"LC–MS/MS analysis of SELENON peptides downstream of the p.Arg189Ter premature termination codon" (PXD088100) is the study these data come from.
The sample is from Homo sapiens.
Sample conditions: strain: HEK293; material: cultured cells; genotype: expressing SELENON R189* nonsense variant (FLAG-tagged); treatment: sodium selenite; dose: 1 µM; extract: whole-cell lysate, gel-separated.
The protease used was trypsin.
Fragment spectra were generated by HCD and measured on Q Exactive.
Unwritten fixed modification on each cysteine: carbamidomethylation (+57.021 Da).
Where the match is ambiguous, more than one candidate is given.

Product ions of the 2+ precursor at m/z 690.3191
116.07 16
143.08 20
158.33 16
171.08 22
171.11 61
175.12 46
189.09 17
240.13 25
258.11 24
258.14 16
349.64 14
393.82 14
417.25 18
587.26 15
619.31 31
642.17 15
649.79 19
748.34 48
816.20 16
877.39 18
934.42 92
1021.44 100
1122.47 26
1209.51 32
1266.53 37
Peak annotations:
| m/z | ion |
|---|---|
| 175.12 | y1 |
| 417.25 | y3 |
| 619.31 | y5 |
| 748.34 | y6 |
| 877.39 | y7 |
| 934.42 | y8 |
| 1021.44 | y9 |
| 1122.47 | y10 |
| 1209.51 | y11 |
| 1266.53 | y12 |
| 171.11 | b2 |
| 258.14 | b3 |
| 240.13 | b3-H2O |
| 171.08 | internal-ST-H2O |
| 189.09 | internal-ST |
Match: LGSTSGEESDLER (99%)
Chemical formula: C54H90N16O26; Calculated monoisotopic mass: 1378.6212 Da; Precursor error: +1.8 ppm; Intensity explained: 78%; Bond coverage: 10 of 12; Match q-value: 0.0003; Species: Homo sapiens; Precursor neutral mass: 1378.624 Da